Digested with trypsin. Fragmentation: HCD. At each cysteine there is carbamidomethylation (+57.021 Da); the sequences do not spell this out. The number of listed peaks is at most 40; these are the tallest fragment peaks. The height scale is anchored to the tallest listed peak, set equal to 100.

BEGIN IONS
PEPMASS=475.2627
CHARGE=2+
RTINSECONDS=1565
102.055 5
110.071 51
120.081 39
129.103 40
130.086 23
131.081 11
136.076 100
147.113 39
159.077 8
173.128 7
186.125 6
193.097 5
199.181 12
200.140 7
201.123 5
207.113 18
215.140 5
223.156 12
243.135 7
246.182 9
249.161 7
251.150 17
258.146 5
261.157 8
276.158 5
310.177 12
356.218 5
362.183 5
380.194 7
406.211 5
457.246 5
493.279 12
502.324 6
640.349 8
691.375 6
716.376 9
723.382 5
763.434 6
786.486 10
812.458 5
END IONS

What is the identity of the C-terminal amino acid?
Lysine (K)

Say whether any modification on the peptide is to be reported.
The answer is no.

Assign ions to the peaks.
147.113,y1
310.177,y2
457.246,y3
812.458,y6
251.150,b2
380.194,b3
493.279,b4
640.349,b5
129.103,y1-H2O
130.086,y1-NH3
362.183,b3-H2O
223.156,a2
215.140,int LE-CO
243.135,int LE
356.218,int LEI
102.055,Imm-E
110.071,Imm-H
120.081,Imm-F
136.076,Imm-Y

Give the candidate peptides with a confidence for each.
HLEIFYK
Confidence in the match: very strong
Could also be: none found

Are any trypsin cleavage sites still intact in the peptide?
Missed sites: 0.